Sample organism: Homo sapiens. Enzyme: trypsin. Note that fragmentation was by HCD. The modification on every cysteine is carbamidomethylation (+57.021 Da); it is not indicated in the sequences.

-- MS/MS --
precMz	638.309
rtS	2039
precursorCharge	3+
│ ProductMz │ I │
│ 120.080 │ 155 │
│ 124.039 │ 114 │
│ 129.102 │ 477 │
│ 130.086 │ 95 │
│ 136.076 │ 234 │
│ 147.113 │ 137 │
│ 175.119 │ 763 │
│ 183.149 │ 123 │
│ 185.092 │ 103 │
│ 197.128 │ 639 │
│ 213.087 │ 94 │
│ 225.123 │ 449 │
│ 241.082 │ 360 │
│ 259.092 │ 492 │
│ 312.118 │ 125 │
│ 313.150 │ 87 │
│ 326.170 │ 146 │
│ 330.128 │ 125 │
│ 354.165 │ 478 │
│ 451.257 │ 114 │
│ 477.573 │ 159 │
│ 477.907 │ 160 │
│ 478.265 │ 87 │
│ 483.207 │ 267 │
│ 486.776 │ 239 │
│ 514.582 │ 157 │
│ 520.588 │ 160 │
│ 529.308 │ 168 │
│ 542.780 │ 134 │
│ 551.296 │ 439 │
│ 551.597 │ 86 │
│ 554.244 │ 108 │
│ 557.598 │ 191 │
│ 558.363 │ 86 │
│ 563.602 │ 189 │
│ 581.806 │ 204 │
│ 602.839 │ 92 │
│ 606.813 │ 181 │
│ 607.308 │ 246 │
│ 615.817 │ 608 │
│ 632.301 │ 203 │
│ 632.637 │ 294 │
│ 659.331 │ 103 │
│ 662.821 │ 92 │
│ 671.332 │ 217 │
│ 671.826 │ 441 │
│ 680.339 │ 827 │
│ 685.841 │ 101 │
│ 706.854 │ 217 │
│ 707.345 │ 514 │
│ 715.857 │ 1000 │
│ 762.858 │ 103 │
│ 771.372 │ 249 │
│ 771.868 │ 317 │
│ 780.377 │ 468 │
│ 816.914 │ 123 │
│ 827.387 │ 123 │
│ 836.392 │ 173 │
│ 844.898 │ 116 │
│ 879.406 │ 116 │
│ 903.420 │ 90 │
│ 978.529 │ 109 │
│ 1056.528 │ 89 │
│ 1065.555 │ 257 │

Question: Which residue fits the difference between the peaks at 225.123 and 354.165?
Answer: The interval measures 129.042 and matches glutamate (E), residue mass 129.043.

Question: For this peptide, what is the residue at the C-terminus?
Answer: Arginine, R.

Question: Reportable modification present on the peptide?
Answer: Yes. Mods: cyclisation to pyroglutamate on the N-terminus.

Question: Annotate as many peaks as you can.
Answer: 175.119 [y1] | 451.257 [y8(2+)] | 486.776 [y9(2+)] | 551.296 [y10(2+)] | 615.817 [y11(2+)] | 680.339 [y12(2+)] | 715.857 [y13(2+)] | 780.377 [y14(2+)] | 520.588 [y14(3+)] | 844.898 [y15(2+)] | 563.602 [y15(3+)] | 225.123 [b2] | 354.165 [b3] | 483.207 [b4] | 554.244 [b5] | 478.265 [y9-NH3(2+)] | 542.780 [y10-NH3(2+)] | 606.813 [y11-H2O(2+)] | 607.308 [y11-NH3(2+)] | 671.332 [y12-H2O(2+)] | 671.826 [y12-NH3(2+)] | 706.854 [y13-H2O(2+)] | 707.345 [y13-NH3(2+)] | 771.372 [y14-H2O(2+)] | 771.868 [y14-NH3(2+)] | 836.392 [y15-NH3(2+)] | 197.128 [a2] | 326.170 [a3] | 632.301 [parent-H2O(3+)] | 632.637 [parent-NH3(3+)] | 241.082 [internal EE-H2O] | 259.092 [internal EE] | 312.118 [internal EEA-H2O] | 330.128 [internal EEA]

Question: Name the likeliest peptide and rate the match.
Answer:
  [-17.0265]-QLEEAEEEASRAQAGRR (very high, 99%)